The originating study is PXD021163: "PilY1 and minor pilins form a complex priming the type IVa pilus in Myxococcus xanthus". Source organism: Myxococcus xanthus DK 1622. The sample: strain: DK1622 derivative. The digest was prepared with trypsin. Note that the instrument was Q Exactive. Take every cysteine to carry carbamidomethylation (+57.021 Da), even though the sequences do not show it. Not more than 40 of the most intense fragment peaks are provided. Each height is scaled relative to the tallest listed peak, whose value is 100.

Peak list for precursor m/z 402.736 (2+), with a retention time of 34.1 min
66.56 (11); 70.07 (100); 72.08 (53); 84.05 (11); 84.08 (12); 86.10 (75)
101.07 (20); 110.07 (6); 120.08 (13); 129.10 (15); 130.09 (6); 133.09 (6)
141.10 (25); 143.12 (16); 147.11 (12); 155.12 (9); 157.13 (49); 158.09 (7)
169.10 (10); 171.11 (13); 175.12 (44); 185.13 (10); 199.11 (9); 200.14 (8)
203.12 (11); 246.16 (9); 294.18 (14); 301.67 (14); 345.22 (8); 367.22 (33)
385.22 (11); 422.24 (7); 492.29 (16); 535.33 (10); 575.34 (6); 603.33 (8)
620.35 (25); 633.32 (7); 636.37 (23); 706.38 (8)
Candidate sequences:
1. APTIQFK [0.99]
Mods: none
Theoretical neutral mass: 803.4541 Da
Share of listed intensity explained: 55%
Bonds covered: 6 of 6
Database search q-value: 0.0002
Measured neutral mass: 803.457 Da
Residues whose order the peaks leave open: none
Matched peaks: 70.07 immonium P, 84.05 immonium Q-17, 84.08 immonium K-17, 86.10 immonium L/I, 101.07 immonium Q, 120.08 immonium F, 129.10 y1-18, 130.09 y1-17, 141.10 a2, 147.11 y1, 169.10 b2, 171.11 internal PT-28, 199.11 internal PT, 294.18 y2, 367.22 y6(2+), 422.24 y3, 535.33 y4, 636.37 y5